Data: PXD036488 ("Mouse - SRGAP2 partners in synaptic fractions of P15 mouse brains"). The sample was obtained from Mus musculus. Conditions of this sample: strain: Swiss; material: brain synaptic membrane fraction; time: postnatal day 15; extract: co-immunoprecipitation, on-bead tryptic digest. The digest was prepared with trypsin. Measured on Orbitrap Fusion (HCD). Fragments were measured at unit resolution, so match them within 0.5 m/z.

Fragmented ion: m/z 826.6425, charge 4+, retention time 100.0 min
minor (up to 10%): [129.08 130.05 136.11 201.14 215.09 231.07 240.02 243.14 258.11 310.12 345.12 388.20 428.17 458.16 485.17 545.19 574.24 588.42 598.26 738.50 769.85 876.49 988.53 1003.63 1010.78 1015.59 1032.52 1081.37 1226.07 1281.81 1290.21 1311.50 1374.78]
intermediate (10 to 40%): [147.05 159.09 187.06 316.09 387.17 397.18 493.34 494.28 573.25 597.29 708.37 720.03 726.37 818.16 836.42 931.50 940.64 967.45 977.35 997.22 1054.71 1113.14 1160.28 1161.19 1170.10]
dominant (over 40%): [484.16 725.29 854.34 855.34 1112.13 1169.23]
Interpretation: DAEAWFN(deam)EKSKELTTEIDNNIEQISSYK
Assignment confidence: 0.60
Other possibilities: DAEAWFNEKSKELTTEIDN(deam)NIEQISSYK - 0.20; DAEAWFNEKSKELTTEIDNN(deam)IEQISSYK - 0.10
Localization is not certain.
Peak labels (best match):
m/z 854.34: y7
m/z 1169.23: b20++
m/z 855.34: y7 isotope
m/z 1112.13: b19++
m/z 484.16: y4
m/z 725.29: y6
m/z 597.29: y5
m/z 187.06: b2
m/z 316.09: b3
m/z 387.17: b4
m/z 967.45: y8
m/z 159.09: imm(W)
m/z 397.18: y3
m/z 726.37: y6 isotope
m/z 997.22: b17++ or y25+++
m/z 147.05: y1
m/z 836.42: y7-H2O
m/z 573.25: b5
m/z 876.49: b15++
m/z 485.17: y4 isotope
m/z 129.08: y1-H2O
m/z 988.53: b17-H2O++
m/z 310.12: y2
m/z 388.20: b4 isotope
m/z 1290.21: b22++
m/z 136.11: imm(Y)
m/z 428.17: y7++
m/z 1081.37: y9